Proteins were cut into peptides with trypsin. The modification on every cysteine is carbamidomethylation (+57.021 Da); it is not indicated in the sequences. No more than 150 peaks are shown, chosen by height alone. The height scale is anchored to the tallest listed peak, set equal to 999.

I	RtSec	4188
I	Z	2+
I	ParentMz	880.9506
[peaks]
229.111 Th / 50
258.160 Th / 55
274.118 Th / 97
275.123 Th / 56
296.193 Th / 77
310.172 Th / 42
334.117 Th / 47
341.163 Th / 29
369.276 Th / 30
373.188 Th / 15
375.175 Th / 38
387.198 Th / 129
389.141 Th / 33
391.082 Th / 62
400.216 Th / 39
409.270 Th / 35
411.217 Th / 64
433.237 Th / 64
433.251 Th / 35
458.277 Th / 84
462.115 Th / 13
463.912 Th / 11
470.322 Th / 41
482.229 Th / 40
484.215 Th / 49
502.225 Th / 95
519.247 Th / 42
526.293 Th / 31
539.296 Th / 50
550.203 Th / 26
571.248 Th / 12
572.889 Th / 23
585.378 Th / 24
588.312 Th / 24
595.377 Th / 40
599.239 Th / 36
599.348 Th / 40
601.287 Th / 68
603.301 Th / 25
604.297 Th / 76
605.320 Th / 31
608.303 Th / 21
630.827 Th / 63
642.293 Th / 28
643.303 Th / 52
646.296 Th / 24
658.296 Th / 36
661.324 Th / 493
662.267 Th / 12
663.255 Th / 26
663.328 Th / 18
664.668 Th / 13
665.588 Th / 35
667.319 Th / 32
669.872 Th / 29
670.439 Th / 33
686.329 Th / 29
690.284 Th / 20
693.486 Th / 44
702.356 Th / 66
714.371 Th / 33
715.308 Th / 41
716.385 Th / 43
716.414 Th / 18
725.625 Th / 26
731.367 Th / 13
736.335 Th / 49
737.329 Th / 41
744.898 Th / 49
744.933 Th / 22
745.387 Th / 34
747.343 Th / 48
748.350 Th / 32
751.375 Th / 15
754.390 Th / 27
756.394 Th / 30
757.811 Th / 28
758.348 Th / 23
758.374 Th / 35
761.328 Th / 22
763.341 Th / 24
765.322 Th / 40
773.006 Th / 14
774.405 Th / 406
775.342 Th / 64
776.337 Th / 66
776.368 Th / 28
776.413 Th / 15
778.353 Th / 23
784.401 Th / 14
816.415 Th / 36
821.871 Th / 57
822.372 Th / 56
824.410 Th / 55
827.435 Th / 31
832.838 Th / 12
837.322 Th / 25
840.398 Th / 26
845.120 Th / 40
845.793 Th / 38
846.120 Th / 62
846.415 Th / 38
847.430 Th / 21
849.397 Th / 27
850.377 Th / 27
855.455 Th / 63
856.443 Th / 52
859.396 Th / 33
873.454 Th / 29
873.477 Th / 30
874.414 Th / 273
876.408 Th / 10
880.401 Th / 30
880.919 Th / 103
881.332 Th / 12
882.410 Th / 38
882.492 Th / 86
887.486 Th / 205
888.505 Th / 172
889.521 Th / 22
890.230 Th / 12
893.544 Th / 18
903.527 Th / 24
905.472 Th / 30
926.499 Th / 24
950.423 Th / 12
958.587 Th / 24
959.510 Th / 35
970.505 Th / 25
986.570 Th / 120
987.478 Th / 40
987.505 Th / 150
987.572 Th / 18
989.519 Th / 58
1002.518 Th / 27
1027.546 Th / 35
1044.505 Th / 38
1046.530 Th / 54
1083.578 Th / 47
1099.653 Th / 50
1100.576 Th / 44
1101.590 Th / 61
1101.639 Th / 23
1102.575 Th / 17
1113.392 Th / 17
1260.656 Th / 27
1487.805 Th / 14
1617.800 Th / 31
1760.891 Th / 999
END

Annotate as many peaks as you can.
ion	m/z
y4	433.24
y6 +GN	604.30
y7 +G	661.32
y8 +L	774.41
y9 +I	887.49
y10 +V	986.57
y11 +L	1099.65
y14 +LDC	1487.81
y15^2 +C	824.41
b2 +LC	274.12
b3 +L	387.20
b4 +D	502.23
b5 +C	662.27
b6 +L	775.34
b7 +V	874.41
b8 +I	987.51
b9 +L	1100.58
y7-18	643.30
y8-18	756.39
b4-18	484.22
a6	747.34
a7	846.42
precursor	1760.89
internal-CLV	373.19
a6 iso1	748.35
y10 iso1	987.57

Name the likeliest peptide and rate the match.
LCLDCLVILGGNGTQK
Confidence: 99%